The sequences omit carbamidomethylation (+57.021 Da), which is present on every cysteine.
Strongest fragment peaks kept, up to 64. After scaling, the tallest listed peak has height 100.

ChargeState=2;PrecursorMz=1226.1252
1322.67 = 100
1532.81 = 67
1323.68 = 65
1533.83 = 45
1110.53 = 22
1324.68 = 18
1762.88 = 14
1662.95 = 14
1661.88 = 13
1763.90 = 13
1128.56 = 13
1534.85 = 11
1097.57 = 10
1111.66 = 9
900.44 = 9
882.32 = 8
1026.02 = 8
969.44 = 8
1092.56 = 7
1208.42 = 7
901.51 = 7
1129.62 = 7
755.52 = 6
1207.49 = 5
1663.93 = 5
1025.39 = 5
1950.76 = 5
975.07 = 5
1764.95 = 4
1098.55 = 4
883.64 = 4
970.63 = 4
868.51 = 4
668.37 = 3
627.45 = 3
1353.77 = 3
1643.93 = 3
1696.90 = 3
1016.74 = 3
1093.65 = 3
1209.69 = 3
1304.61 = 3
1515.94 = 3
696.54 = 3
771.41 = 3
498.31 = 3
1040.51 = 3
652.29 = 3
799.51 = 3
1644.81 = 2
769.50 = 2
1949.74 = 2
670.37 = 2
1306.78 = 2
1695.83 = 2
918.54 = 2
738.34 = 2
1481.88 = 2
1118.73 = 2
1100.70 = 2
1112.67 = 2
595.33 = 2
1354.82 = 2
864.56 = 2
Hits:
- LTSVTWTEPIPQGATIQESTYK isolated at M+1	90%
Elemental formula: C110H172N26O37
Monoisotopic mass: 2449.2377 Da
Matched intensity: 78%
Measured neutral mass: 2450.236 Da (M+1 peak)
Assigned peaks: {"498.31": "y4+", "627.45": "y5+", "755.52": "y6+", "868.51": "y7+", "969.44": "y8+", "1040.51": "y9+", "1097.57": "y10+", "1322.67": "y12+", "1532.81": "y14+", "1661.88": "y15+", "1762.88": "y16+", "975.07": "y17++", "1118.73": "y20++", "918.54": "b8+", "1128.56": "b10+", "1353.77": "b12+", "1481.88": "b14+", "1695.83": "b16+", "738.34": "y6-NH3+", "1304.61": "y12-H2O+", "1643.93": "y15-H2O+", "670.37": "b6-H2O+", "771.41": "b7-H2O+", "900.44": "b8-H2O+", "1110.53": "b10-H2O+", "1100.70": "a10+", "970.63": "y8+ M+1", "1098.55": "y10+ M+1", "1111.66": "b10-H2O+ M+1", "1129.62": "b10+ M+1", "1323.68": "y12+ M+1", "1354.82": "b12+ M+1", "1533.83": "y14+ M+1", "1662.95": "y15+ M+1", "1763.90": "y16+ M+1"}

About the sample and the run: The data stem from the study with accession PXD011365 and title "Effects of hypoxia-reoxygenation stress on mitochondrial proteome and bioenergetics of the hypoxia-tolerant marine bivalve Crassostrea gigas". The sample was taken from Magallana gigas. Experimental condition: material: gill mitochondria; extract: phosphoprotein-enriched mitochondrial proteins. The enzyme used for digestion was trypsin. Fragment masses are of low resolution, good to about 0.5 m/z.